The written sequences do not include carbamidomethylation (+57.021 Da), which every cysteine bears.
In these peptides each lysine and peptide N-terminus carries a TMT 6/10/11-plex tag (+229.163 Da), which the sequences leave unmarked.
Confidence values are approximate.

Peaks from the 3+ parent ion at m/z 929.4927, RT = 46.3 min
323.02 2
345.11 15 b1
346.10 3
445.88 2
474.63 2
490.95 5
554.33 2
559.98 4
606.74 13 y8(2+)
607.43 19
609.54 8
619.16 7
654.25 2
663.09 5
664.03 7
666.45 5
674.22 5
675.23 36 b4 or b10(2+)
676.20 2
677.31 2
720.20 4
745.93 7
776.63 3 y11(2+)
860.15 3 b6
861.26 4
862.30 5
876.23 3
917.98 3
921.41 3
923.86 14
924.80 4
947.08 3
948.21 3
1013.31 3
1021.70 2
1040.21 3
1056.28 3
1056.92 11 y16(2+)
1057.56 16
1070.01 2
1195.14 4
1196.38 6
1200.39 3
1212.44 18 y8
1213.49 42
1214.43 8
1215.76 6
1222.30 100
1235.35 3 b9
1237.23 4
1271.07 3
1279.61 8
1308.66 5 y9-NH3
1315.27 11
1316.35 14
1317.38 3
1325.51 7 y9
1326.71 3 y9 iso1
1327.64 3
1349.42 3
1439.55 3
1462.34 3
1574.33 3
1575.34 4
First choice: N(+0.98)TNDANSCQIIIPQNQVNRK 75%; else NTN(+0.98)DANSCQIIIPQNQVNRK 10%; else NTNDAN(+0.98)SCQIIIPQNQVNRK 10%

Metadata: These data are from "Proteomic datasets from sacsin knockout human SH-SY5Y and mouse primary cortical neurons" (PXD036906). Organism of origin: Mus musculus. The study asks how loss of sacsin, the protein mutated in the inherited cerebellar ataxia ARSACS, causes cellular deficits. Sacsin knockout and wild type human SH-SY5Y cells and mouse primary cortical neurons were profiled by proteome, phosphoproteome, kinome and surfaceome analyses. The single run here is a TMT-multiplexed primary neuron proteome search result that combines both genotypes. Protein cleavage by trypsin. Fragmentation technique: CID. Expect fragment mass errors of up to 0.5 m/z.